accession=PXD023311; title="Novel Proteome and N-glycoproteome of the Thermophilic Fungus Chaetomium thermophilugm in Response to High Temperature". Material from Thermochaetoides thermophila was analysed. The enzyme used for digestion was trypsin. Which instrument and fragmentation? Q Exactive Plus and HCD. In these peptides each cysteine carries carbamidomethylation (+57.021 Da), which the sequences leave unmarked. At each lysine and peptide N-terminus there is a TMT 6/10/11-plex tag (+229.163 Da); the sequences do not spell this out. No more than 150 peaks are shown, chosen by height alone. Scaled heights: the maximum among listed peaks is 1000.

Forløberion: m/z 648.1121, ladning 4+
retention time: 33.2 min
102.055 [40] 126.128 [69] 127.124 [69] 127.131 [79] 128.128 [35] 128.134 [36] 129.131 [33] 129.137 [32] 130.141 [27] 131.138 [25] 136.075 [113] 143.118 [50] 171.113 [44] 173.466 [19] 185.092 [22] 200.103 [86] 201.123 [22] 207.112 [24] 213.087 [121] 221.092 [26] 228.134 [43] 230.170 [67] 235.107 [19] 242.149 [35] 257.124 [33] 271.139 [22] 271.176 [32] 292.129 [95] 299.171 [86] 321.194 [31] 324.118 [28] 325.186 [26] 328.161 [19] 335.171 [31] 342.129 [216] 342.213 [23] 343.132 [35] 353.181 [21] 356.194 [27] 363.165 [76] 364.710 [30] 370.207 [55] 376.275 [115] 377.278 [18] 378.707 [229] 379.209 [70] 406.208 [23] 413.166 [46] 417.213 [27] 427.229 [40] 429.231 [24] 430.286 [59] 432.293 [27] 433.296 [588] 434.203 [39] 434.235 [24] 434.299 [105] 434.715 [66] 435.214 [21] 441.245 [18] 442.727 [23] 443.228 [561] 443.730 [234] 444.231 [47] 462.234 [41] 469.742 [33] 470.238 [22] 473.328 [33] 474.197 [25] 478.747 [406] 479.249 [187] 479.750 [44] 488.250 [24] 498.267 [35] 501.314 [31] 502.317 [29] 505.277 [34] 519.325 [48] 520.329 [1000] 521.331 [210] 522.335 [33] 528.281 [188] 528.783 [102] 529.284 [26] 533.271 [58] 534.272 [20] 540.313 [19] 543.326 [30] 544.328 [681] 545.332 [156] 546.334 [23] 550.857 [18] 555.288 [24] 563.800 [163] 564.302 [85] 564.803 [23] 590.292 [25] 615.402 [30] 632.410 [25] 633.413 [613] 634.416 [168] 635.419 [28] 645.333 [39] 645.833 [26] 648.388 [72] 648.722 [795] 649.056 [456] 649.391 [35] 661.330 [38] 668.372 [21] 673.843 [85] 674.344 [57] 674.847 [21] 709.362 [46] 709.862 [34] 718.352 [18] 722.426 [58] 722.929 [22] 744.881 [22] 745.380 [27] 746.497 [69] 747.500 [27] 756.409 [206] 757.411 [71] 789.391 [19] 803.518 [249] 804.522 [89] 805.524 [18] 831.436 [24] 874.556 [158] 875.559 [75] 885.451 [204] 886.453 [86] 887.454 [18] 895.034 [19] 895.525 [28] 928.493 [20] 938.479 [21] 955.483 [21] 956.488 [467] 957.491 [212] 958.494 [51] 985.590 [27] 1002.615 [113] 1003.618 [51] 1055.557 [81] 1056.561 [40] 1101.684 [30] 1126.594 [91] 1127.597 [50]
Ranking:
  SINPDEAVAYGAAVQAGILSGK [99%]
Modified residues: only the fixed ones
Molecular formula: C109[13C]8H191N27[15N]2O36
Theoretical neutral mass: 2588.4216 Da
Mass error: -0.9 ppm
Share of listed intensity explained: 60%
Taxon: Chaetomium thermophilum
Neutral mass: 2588.419 Da
What each peak is:
- y(1), 376.28
- y(2), 433.30
- y(3), 520.33
- y(4), 633.41
- y(5), 746.50
- y(6), 803.52
- y(7), 874.56
- y(8), 1002.62
- y(9), 1101.68
- b(2), 430.29
- b(3), 544.33
- b(5), 756.41
- b(6), 885.45
- b(7), 956.49
- b(8), 1055.56
- b(9), 1126.59
- y(3)-H2O, 502.32
- y(4)-H2O, 615.40
- y(8)-NH3, 985.59
- b(7)-H2O, 938.48
- a(7), 928.49
- int. AV-CO, 143.12
- int. AV, 171.11
- int. PD-CO, 185.09
- int. QA, 200.10
- int. LS, 201.12
- int. AY-CO, 207.11
- int. PD, 213.09
- int. YG, 221.09
- int. IN, 228.13
- int. AY, 235.11
- int. AVA, 242.15
- int. QAG, 257.12
- int. AYG, 292.13
- int. AVQ, 299.17
- int. PDE-H2O, 324.12
- int. INP, 325.19
- int. PDE, 342.13
- int. VQAG, 356.19
- int. AYGA, 363.17
- int. AAVQ, 370.21
- int. PDEA, 413.17
- imm(E), 102.06
- imm(Y), 136.08
- whole tag, 230.17
- tag reporter, 126.13
- tag reporter, 127.12
- tag reporter, 127.13
- tag reporter, 128.13
- tag reporter, 128.13
- tag reporter, 129.13
- tag reporter, 129.14
- tag reporter, 130.14
- tag reporter, 131.14
- int. PDE isotope, 343.13
- y(1) isotope, 377.28
- y(2) isotope, 434.30
- y(3) isotope, 521.33
- y(3) 2nd isotope, 522.34
- b(3) isotope, 545.33
- b(3) 2nd isotope, 546.33
- y(4) isotope, 634.42
- y(4) 2nd isotope, 635.42
- y(5) isotope, 747.50
- b(5) isotope, 757.41
- y(6) isotope, 804.52
- y(6) 2nd isotope, 805.52
- y(7) isotope, 875.56
- b(6) isotope, 886.45
- b(6) 2nd isotope, 887.45
- b(7) isotope, 957.49
- b(7) 2nd isotope, 958.49
- y(8) isotope, 1003.62
- b(8) isotope, 1056.56
- b(9) isotope, 1127.60